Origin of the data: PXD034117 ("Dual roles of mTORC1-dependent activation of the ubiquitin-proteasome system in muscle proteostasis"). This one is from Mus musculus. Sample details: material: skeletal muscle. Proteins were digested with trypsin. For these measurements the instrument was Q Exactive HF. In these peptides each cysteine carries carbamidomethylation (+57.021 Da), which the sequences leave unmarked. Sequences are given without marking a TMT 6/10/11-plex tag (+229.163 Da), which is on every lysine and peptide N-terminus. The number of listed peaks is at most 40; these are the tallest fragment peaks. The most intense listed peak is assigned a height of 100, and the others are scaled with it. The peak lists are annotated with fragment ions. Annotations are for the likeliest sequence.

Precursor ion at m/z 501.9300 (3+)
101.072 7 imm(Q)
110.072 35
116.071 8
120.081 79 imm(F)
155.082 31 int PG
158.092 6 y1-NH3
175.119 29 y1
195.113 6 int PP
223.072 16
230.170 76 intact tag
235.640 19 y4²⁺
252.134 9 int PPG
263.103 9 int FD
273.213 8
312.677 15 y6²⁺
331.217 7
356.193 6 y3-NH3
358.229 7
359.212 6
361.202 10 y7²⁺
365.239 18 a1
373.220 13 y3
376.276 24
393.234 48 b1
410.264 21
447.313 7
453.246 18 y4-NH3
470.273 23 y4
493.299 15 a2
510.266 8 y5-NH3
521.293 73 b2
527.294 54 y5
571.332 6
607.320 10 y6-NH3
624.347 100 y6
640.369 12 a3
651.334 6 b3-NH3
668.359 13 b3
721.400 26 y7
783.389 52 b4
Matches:
1. YQFDPPGPPTR (fairly high)
Molecular formula: C67[13C]4H103N16[15N]O19; Monoisotopic mass: 1502.7721 Da; Precursor mass error: -2.6 ppm; Cleavages seen: 9 of 10; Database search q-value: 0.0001; Taxon: Mus musculus; Precursor neutral mass: 1502.768 Da; Residues the ladder does not order: P9-T10